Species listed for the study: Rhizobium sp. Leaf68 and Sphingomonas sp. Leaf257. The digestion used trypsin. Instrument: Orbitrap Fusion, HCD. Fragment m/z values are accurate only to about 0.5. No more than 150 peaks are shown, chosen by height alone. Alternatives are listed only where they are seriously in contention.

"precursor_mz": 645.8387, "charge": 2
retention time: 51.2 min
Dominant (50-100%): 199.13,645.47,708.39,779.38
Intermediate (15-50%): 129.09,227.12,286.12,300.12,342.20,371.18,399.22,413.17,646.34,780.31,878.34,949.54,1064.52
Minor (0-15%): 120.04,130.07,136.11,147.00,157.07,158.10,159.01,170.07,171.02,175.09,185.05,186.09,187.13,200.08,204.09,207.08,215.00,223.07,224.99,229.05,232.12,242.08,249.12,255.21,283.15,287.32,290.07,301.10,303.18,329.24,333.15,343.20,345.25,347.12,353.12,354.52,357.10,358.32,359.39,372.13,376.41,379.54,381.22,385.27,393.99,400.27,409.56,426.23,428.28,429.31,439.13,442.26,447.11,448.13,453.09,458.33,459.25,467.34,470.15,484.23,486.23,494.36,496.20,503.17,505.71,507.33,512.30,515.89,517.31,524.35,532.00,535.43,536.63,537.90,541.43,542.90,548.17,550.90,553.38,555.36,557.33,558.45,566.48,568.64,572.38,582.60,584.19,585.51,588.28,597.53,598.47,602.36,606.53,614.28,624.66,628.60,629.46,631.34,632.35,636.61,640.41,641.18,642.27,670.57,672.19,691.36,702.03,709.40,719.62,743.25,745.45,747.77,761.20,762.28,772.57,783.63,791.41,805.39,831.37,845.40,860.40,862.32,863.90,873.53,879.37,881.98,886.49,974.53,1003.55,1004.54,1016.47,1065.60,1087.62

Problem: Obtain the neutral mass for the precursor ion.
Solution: M = (m/z − 1.00728) × 2 = 1289.663 Da.

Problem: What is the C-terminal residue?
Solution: Residue: arginine (R).

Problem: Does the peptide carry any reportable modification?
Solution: Nope.

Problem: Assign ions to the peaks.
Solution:
m/z 175.09: y(1)
m/z 333.15: y(3)
m/z 708.39: y(6)
m/z 779.38: y(7)
m/z 878.34: y(8)
m/z 949.54: y(9)
m/z 1064.52: y(10)
m/z 227.12: b(2)
m/z 342.20: b(3)
m/z 413.17: b(4)
m/z 512.30: b(5)
m/z 157.07: y(1)-H2O
m/z 494.36: b(5)-H2O
m/z 199.13: a(2)
m/z 385.27: a(4)
m/z 484.23: a(5)
m/z 136.11: imm. Y
m/z 709.40: y(6) iso1
m/z 780.31: y(7) iso1
m/z 879.37: y(8) iso1
m/z 1065.60: y(10) iso1

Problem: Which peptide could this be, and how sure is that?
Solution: LIDAVAPYDSAR
Confidence: 0.99

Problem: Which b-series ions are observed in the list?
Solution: b2, b3, b4 and b5.